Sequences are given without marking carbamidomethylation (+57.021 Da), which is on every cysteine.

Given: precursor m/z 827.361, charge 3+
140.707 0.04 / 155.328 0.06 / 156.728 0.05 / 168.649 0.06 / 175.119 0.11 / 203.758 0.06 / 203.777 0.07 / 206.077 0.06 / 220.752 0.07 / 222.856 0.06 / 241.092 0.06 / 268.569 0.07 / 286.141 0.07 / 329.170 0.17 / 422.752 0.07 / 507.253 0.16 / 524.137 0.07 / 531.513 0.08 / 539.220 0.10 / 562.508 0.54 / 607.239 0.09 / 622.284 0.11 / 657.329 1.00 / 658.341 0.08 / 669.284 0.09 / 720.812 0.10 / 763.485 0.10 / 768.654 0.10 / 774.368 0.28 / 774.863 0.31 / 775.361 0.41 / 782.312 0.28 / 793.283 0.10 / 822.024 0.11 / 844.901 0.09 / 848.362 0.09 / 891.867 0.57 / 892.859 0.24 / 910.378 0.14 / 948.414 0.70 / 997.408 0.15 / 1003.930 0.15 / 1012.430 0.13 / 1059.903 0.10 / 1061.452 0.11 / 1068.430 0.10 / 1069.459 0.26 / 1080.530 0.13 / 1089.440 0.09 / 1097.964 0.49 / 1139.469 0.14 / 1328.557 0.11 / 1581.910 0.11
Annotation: {"y1": 175.119, "b3": 286.141, "y5": 507.253, "y6": 622.284, "y7": 782.312, "y17 2+": 848.362, "y18 2+": 891.867, "y8": 910.378, "y19 2+": 948.414, "y9": 997.408, "y20-NH3 2+": 1003.930, "y20 2+": 1012.430, "y10": 1068.430, "y21 2+": 1069.459, "y22-NH3 2+": 1089.440, "y22 2+": 1097.964, "y11": 1139.469}
Shortlist:
  N[Deamidated]GLGNQLSSGSHTSAASQCDSASSR - confident
Modifications: deamidation on N1
Monoisotopic mass: 2479.0630 Da
From protein: Threonylcarbamoyladenosine tRNA methylthiotransferase (CDKAL1, Q5VV42)
Organism: Homo sapiens
Residues the ladder does not order: N1-L3, S9-S14, S21-S24

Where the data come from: The sample was taken from Homo sapiens. The sample: strain: NB4; material: cells; medium: RPMI-1640; method: label-free nanoLC-MS/MS, Q Exactive, Top10 HCD. Digestion protease: trypsin. Fragmentation was done with HCD.